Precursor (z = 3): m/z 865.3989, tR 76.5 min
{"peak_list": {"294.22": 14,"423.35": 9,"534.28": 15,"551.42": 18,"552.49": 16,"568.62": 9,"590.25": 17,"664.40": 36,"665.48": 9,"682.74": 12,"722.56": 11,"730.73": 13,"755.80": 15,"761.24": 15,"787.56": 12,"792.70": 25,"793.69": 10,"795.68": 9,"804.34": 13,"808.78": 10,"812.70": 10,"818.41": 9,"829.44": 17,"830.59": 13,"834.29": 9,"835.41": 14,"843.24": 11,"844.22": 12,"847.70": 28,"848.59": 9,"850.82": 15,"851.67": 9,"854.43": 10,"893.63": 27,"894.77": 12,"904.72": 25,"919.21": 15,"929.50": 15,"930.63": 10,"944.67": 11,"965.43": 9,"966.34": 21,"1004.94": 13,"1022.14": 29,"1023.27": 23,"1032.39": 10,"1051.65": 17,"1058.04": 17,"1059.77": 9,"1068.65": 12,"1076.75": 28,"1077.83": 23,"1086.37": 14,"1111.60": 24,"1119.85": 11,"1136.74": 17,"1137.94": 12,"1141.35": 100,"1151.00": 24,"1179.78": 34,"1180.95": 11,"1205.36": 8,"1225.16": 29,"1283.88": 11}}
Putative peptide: RAGAEGSSN[Deamidated]VFSM[Oxidation]FDQTQIQEFK (40%); or RAGAEGSSNVFSM[Oxidation]FDQTQIQ[Deamidated]EFK (15%); or RAGAEGSSNVFSM[Oxidation]FDQTQ[Deamidated]IQEFK (10%); or RAGAEGSSNVFSM[Oxidation]FDQ[Deamidated]TQIQEFK (10%); or another sequence or form (25%)
The fragments leave the site open.
Measured neutral mass: 2593.175 Da
Fragment assignments for the leading candidate: y2+ at 294.22, y3+ at 423.35, y4+ at 551.42, y5+ at 664.40, y5+ isotope at 665.48, b15++ at 787.56, y6+ at 792.70, y6+ isotope at 793.69, y7+ at 893.63, y7+ isotope at 894.77, b18++ at 966.34, y9+ at 1136.74, y9+ isotope at 1137.94, y10+ at 1283.88

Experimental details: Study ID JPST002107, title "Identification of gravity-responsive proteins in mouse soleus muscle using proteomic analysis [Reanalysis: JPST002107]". The sample is from Mus musculus. Proteomic study of mouse soleus muscle under altered gravity (spaceflight, hypergravity and hindlimb unloading) to find gravity-responsive proteins linked to muscle and bone loss. Muscles from male C57BL/6J mice were analysed against matched controls, and soluble and insoluble protein fractions appear to have been measured separately. Recorded for this sample: strain: C57BL/6J; material: soleus muscle; treatment: spaceflight. Enzyme used for proteolysis: trypsin. MS used: LTQ Orbitrap Elite. MS2 resolution: low (0.5 m/z tolerance).